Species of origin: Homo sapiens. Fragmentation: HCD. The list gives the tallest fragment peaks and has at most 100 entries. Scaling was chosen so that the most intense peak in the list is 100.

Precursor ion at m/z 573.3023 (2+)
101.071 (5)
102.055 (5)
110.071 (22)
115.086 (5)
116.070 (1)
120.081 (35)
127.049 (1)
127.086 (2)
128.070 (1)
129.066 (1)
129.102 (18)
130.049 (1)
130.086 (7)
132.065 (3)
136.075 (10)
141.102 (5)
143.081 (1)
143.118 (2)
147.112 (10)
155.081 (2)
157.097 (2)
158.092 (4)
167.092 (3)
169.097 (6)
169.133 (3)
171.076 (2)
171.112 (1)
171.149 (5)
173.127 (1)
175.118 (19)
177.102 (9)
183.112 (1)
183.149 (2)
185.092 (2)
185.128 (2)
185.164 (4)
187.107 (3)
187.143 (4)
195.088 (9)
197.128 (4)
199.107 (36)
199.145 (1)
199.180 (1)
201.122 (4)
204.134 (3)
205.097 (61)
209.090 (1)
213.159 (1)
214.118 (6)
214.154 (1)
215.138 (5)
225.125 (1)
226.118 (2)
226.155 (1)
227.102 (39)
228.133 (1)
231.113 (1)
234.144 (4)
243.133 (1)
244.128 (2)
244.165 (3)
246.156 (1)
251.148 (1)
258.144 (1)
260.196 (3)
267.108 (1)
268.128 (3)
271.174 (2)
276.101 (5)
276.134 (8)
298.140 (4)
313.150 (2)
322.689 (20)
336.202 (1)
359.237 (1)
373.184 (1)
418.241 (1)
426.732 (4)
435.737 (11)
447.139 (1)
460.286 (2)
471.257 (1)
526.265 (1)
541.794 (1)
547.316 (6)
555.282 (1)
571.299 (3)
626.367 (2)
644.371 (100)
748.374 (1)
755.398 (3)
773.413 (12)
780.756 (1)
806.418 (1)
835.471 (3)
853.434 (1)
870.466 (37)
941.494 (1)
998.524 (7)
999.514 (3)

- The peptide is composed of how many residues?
  A total of 11 residues.

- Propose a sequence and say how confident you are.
  #1 FGAPEPSTIAR [99%]

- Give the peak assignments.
  y1 175.118; y2 246.156; y3 359.237; y4 460.286; y5 547.316; y6 644.371; y6²⁺ 322.689; y7 773.413; y8 870.466; y8²⁺ 435.737; y9 941.494; y9²⁺ 471.257; y10 998.524; b2 205.097; b3 276.134; b4 373.184; y1-NH3 158.092; y6-H2O 626.367; y7-H2O 755.398; y8-NH3 853.434; y8-H2O²⁺ 426.732; a2 177.102; internal-GA-CO 101.071; internal-GA 129.066; internal-AP-CO 141.102; internal-PS-CO 157.097; internal-AP 169.097; internal-PS 185.092; internal-IA 185.128; internal-TI-CO 187.143; internal-TI-H2O 197.128; internal-PE-CO 199.107; internal-PE-H2O 209.090; internal-TI 215.138; internal-GAP 226.118; internal-PE 227.102; internal-APE 298.140; imm. E 102.055; imm. F 120.081

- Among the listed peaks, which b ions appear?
  b2, b3 and b4.

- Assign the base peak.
  The identity of the m/z 644.371 peak is y6: the last 6 residues (PSTIAR), charge 1+.

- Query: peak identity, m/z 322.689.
  The identity of the m/z 322.689 peak is y6²⁺: the last 6 residues (PSTIAR), charge 2+.

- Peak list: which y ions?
  y1, y2, y3, y4, y5, y6, y7, y8, y9 and y10.